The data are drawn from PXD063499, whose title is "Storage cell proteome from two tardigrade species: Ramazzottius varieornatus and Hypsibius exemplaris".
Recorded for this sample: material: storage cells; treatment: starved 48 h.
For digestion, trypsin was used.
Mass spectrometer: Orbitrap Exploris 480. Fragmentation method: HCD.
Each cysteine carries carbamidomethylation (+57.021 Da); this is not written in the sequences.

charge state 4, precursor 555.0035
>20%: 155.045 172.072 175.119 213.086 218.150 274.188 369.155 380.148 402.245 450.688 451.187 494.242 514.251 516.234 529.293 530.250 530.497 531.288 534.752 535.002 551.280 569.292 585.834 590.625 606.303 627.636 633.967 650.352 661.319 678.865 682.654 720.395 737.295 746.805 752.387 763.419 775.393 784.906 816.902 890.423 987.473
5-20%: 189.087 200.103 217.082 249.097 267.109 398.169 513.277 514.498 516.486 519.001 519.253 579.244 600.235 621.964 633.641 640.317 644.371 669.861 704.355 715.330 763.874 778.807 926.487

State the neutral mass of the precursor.
Evaluating 4 × (m/z − 1.00728) gives 2215.985 Da.

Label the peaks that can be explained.
175.119 y1 +R; 274.188 y2 +V; 402.245 y3 +Q; 531.288 y4 +E; 644.371 y5 +L; 529.293 y8^2 +RQE; 585.834 y9^2 +L; 650.352 y10^2 +E; 678.865 y11^2 +G; 752.387 y12^2 +M[Oxidation]; 816.902 y13^2 +E; 590.625 y14^3 +H; 633.641 y15^3 +E; 682.654 y16^3 +M[Oxidation]; 172.072 b2 +GN; 513.277 y4-18; 669.861 y11-18^2; 784.906 y13-64^2; 155.045 b2-17; 778.807 b13-17^2

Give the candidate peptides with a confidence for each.
GNM[Oxidation]EHEM[Oxidation]GELRQELEQVR
Match confidence: 0.90
Looks chimeric with: AQSEYVPDANNSLEK [z=3] - 200.103 b2; 579.244 b5; 704.355 y6; 775.393 y7; 890.423 y8; 987.473 y9